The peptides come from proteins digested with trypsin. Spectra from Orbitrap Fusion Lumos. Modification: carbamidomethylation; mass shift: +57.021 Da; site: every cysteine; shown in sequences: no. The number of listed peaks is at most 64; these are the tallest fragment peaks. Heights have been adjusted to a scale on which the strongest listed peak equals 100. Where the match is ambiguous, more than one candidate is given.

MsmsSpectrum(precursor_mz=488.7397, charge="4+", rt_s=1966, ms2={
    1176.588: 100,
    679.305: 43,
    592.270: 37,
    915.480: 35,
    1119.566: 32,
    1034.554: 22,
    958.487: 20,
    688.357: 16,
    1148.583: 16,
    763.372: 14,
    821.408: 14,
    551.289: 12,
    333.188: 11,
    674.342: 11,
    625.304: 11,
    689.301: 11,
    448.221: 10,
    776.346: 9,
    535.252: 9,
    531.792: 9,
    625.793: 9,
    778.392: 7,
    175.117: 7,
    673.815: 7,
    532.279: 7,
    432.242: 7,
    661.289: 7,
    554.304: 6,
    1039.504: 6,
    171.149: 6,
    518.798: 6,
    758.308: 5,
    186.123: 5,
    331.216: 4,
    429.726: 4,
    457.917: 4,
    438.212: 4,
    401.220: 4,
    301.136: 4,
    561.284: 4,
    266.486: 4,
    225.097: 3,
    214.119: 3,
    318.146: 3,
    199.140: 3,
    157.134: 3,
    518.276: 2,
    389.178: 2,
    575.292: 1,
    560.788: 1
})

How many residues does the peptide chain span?
20 residues in total.

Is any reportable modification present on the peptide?
No.

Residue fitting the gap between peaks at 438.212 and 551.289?
The two peaks differ by 113.077; this matches leucine or isoleucine (L/I), residue mass 113.084.

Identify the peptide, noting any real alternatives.
- HSNVLHLGGFGGPSGSDSAR: 0.99

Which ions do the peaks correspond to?
175.117 is y1 | 333.188 is y3 | 448.221 is y4 | 535.252 is y5 | 592.270 is y6 | 679.305 is y7 | 776.346 is y8 | 225.097 is b2 | 438.212 is b4 | 551.289 is b5 | 688.357 is b6 | 401.220 is b7++ | 429.726 is b8++ | 915.480 is b9 | 1119.566 is b11 | 1176.588 is b12 | 661.289 is y7-H2O | 186.123 is int. NV-CO | 214.119 is int. NV

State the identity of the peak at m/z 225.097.
m/z 225.097 is identified as b2, representing the first 2 residues (HS), charge 1+.